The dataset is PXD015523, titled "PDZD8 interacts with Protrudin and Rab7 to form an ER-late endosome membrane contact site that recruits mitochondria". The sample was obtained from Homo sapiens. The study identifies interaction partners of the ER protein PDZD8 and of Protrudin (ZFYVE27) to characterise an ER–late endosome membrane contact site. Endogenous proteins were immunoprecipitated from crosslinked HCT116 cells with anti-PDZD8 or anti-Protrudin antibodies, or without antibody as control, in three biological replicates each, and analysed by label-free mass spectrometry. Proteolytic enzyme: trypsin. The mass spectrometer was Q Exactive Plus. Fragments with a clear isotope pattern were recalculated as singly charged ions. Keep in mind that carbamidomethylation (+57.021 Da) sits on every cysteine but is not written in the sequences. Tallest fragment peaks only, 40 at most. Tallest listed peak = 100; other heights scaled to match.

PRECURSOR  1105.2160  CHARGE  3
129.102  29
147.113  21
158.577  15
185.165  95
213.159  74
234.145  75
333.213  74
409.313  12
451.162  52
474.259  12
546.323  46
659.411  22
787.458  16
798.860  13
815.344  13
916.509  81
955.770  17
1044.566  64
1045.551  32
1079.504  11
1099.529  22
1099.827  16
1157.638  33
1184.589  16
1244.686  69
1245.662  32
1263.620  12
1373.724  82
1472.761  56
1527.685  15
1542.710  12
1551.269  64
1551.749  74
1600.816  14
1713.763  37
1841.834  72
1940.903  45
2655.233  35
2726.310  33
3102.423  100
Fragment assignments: 129.102 y1-H2O; 147.113 y1; 185.165 a2; 213.159 b2; 234.145 y2; 333.213 y3; 474.259 b5; 546.323 y5; 659.411 y6; 787.458 y7; 798.860 b16-H2O++; 916.509 y8; 1044.566 y9; 1099.529 p-NH3+++; 1157.638 y10; 1244.686 y11; 1373.724 y12; 1527.685 b15; 1542.710 y29-NH3++; 1713.763 b17; 1841.834 b18; 1940.903 b19; 2655.233 b25; 2726.310 y25
Peptide: LVSSSNAMENASHQASVQVESLQEQLNVVSK
How sure: confident
Mods: none
Intensity explained: 67%
Backbone bonds with an ion: 17 of 30
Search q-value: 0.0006
Protein: Thyroid receptor-interacting protein 11 (TRIP11, Q15643)
Residues: 1620-1650
Species: Homo sapiens
Observed mass: 3312.626 Da